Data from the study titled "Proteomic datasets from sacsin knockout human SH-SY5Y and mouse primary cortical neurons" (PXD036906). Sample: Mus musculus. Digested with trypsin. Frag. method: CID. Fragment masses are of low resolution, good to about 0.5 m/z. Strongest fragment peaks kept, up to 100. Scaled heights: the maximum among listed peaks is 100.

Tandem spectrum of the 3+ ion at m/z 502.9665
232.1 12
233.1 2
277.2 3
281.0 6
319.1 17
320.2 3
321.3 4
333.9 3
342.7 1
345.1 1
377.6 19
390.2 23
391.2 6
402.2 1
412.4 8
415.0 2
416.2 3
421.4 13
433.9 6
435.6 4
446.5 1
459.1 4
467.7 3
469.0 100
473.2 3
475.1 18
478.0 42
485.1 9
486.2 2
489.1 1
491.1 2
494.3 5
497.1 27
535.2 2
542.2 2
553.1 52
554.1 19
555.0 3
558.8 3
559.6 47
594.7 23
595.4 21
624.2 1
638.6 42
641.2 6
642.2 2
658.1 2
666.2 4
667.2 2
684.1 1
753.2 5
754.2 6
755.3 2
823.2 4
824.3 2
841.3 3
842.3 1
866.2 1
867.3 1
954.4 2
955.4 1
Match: (tmt)-IQAVLSLYASGR
Reliability: firm, 99%
Modifications: a TMT 6/10/11-plex tag on the N-terminus; Calculated monoisotopic mass: 1505.8769 Da; Mass error: +0.5 ppm; Bond coverage: 8 of 11; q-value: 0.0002; Observed mass: 1505.878 Da; Cleavage: one end was not made by the enzyme; Residues the ladder does not order: I1-A3, G11-R12
Marked peaks: 469.0 (b7-H2O^2) | 553.1 (y5) | 559.6 (b8^2) | 478.0 (b7^2) | 638.6 (b10^2) | 497.1 (parent-H2O^3) | 594.7 (b9^2) | 390.2 (y4) | 554.1 (y5 iso1) | 377.6 (y7^2 or b5^2) | 319.1 (y3) | 421.4 (b6^2) | 232.1 (y2) | 412.4 (b6-H2O^2) | 754.2 (b5) | 433.9 (y8^2) | 641.2 (b4) | 391.2 (y4 iso1) | 753.2 (y7) | 666.2 (y6) | 841.3 (b6) | 333.9 (y6^2) | 277.2 (y5^2) | 755.3 (b5 iso1) | 542.2 (b3) | 667.2 (y6 iso1) | 642.2 (b4 iso1) | 842.3 (b6 iso1)